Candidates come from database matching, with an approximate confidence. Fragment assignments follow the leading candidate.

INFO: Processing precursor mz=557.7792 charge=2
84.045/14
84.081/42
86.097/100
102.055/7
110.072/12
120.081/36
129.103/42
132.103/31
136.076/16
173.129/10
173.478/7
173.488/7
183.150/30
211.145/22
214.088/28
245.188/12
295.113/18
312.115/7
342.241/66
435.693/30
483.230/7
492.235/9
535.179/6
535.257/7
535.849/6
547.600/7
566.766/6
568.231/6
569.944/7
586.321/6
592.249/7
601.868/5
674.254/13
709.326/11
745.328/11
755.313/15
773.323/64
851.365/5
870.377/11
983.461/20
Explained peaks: y1 +L (132.10), y2 +L (245.19), y3 +P (342.24), b2 +FM(ox) (295.11), b5 +YSE (674.25), b6 +V (773.32), b7 +P (870.38), b8 +L (983.46), b6-CH4SO (709.33), b6-H2O (755.31), a6 (745.33), int PL-CO (183.15), int PL (211.15), Imm-E-H2O (84.05), Imm-L/I (86.10), Imm-E (102.06), Imm-F (120.08), Imm-Y (136.08)
Sequences that fit:
1. FM(ox)YSEVPLL, probability 99%
Modifications: oxidation on M2
Formula: C53H79N9O15S
Theoretical neutral mass: 1113.5416 Da
Precursor error: +2.0 ppm
Explained intensity: 65%
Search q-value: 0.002
Organism: Homo sapiens
Observed mass: 1113.544 Da

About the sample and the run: The sample was sourced from Homo sapiens. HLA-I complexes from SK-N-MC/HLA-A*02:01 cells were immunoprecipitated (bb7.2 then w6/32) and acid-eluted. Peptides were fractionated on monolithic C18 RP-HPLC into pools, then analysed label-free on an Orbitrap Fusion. Experimental condition: run type: fraction series; strain: SK-N-MC expressing HLA-A*02:01; material: cells; health: Ewing sarcoma; treatment: interferon gamma; dose: 100 IU/mL; time: 24 h; extract: HLA class I peptides (bb7.2 immunoprecipitation); fraction: 6. Proteolytic digestion was not part of the sample preparation. Instrument and fragmentation method: Orbitrap Fusion, HCD.